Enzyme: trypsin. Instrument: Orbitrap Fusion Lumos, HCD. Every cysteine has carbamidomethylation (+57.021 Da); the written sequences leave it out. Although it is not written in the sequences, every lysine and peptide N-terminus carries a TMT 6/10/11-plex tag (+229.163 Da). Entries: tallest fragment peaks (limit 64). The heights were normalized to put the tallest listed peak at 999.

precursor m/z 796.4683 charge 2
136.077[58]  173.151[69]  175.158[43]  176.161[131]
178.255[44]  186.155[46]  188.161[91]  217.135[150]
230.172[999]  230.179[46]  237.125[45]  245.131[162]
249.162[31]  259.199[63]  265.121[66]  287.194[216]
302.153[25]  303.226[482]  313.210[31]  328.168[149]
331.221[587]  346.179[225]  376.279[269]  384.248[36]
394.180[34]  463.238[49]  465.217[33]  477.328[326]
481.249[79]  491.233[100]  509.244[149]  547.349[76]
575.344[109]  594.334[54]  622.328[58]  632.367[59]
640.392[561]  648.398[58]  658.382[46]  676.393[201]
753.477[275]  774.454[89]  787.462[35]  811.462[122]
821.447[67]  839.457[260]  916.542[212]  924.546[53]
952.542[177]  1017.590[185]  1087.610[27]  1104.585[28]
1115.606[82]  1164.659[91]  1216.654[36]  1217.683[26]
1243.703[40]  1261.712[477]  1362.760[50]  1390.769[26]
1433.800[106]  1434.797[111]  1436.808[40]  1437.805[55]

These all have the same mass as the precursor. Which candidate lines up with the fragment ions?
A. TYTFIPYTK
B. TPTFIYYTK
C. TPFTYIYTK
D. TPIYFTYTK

C
Looking at matched b and y ions, we get 8 for A, 11 for B, 15 for C and 9 for D.

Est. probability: 0.99
Identified fragments: [(136.077, "Y immonium"), (217.135, "internal PF-28"), (230.172, "whole tag"), (237.125, "internal TY-28"), (245.131, "internal PF"), (265.121, "internal TY"), (303.226, "a1"), (328.168, "internal PFT-18"), (331.221, "b1"), (346.179, "internal PFT"), (376.279, "y1"), (477.328, "y2"), (509.244, "internal PFTY"), (547.349, "a3"), (575.344, "b3"), (622.328, "internal PFTYI"), (640.392, "y3"), (648.398, "a4"), (658.382, "b4-18"), (676.393, "b4"), (753.477, "y4"), (787.462, "p-18(2+)"), (811.462, "a5"), (821.447, "b5-18"), (839.457, "b5"), (916.542, "y5"), (924.546, "a6"), (952.542, "b6"), (1017.590, "y6"), (1087.610, "a7"), (1115.606, "b7"), (1164.659, "y7"), (1216.654, "b8"), (1243.703, "y8-18"), (1261.712, "y8")]